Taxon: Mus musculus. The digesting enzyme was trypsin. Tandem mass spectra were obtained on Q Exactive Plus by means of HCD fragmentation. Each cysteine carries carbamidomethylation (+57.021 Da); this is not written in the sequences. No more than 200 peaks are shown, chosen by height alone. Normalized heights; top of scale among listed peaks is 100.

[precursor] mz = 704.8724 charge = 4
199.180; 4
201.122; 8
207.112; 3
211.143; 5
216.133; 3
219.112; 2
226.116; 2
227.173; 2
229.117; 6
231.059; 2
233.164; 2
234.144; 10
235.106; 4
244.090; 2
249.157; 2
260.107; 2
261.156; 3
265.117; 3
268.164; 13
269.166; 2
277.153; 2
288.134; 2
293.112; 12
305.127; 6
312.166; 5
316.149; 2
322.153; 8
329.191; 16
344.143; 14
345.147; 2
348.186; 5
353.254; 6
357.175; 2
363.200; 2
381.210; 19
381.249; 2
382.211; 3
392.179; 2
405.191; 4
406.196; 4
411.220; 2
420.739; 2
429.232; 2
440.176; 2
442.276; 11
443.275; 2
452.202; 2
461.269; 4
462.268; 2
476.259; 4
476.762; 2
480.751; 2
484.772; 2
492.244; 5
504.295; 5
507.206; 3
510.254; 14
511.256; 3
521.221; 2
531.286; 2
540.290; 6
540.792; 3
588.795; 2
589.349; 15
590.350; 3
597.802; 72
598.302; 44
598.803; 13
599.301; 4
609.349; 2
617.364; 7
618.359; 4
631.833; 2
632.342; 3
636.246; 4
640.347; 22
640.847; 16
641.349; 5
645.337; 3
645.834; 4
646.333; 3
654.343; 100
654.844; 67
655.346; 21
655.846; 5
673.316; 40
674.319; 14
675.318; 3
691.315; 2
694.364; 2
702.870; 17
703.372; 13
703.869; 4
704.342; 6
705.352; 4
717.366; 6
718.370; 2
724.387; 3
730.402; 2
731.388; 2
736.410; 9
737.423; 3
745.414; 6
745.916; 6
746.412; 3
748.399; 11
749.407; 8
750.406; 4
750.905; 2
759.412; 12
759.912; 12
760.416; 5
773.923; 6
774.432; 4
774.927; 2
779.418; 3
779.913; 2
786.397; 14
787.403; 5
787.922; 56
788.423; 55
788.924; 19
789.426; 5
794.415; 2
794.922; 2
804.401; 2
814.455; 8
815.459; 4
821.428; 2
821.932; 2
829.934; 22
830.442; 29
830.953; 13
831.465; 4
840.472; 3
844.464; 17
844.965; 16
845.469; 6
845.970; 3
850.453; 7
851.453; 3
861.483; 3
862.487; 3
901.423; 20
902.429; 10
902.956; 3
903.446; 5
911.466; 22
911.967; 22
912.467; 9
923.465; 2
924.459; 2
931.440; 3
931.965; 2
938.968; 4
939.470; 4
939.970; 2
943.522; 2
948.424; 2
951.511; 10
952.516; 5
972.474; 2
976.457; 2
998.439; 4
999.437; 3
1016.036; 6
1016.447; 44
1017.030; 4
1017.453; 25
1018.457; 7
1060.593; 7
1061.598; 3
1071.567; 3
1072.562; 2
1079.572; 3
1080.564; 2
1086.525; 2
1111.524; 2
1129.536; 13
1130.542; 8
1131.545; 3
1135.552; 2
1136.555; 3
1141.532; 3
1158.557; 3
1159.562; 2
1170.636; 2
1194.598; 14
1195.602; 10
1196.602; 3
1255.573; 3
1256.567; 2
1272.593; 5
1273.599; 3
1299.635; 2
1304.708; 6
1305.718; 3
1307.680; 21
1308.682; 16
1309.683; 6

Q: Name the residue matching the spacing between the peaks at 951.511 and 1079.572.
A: That is a gap of 128.061, so it matches glutamine (Q) (residue mass 128.059).

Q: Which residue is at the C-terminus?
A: Lysine (K).

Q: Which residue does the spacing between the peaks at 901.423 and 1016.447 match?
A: Between the peaks lies a gap of 115.024, matching aspartate (D), for which the residue mass is 115.027.

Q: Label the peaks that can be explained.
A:
234.144,y2 +SK
381.210,y3 +F
510.254,y4 +E
673.316,y5 +Y
786.397,y6 +I
901.423,y7 +D
1016.447,y8 +D
1129.536,y9 +L
1299.635,y11 +GL
235.106,b2 +AY
348.186,b3 +I
504.295,b4 +R
814.455,b8
951.511,b9 +H
476.259,b9^2
1079.572,b10 +Q
540.290,b10^2
1194.598,b11 +D
597.802,b11^2
1307.680,b12 +L
654.343,b12^2
702.870,b13^2 +P
759.412,b14^2 +L
787.922,b15^2 +G
844.464,b16^2 +L
1016.036,b19^2 +LDD
216.133,y2-H2O
363.200,y3-H2O
492.244,y4-H2O
998.439,y8-H2O
1111.524,y9-H2O
640.347,b6-H2O
531.286,b10-H2O^2
588.795,b11-H2O^2
645.337,b12-H2O^2
645.834,b12-NH3^2
694.364,b13-NH3^2
207.112,a2
199.180,internal LL-CO
201.122,internal DL-CO
211.143,internal LP
227.173,internal LL
229.117,internal DL
231.059,internal DD
244.090,internal QD
249.157,internal YI-CO
265.117,internal YE-CO
268.164,internal PLG
277.153,internal YI
293.112,internal YE
344.143,internal LDD
357.175,internal QDL
381.249,internal LPLG
392.179,internal DIY
406.196,internal IYE
507.206,internal DDIY
521.221,internal DIYE
269.166,internal PLG iso1
345.147,internal LDD iso1
382.211,y3 iso1
476.762,b9^2 iso1
511.256,y4 iso1
540.792,b10^2 iso1
598.302,b11^2 iso1
598.803,b11^2 iso2
599.301,b11^2 iso3
641.349,b6-H2O iso1
646.333,b12-NH3^2 iso1
654.844,b12^2 iso1
655.346,b12^2 iso2
655.846,b12^2 iso3
674.319,y5 iso1
675.318,y5 iso2
703.372,b13^2 iso1
703.869,b13^2 iso2
759.912,b14^2 iso1
760.416,b14^2 iso2
787.403,y6 iso1
788.423,b15^2 iso1
788.924,b15^2 iso2
789.426,b15^2 iso3
815.459,b8 iso1
844.965,b16^2 iso1
845.469,b16^2 iso2
845.970,b16^2 iso3
902.429,y7 iso1
952.516,b9 iso1
999.437,y8-H2O iso1
1017.453,y8 iso1
1018.457,y8 iso2
1130.542,y9 iso1
1131.545,y9 iso2
1195.602,b11 iso1
1196.602,b11 iso2
1308.682,b12 iso1
1309.683,b12 iso2

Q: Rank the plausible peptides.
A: AYIRPGGVHQDLPLGLLDDIYEFSK (0.99)

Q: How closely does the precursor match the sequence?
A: The calculated m/z equals 704.8709; accordingly, the error equals +2.1 ppm.

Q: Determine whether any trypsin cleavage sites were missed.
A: There are none.

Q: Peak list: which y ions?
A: y2, y3, y4, y5, y6, y7, y8, y9 and y11.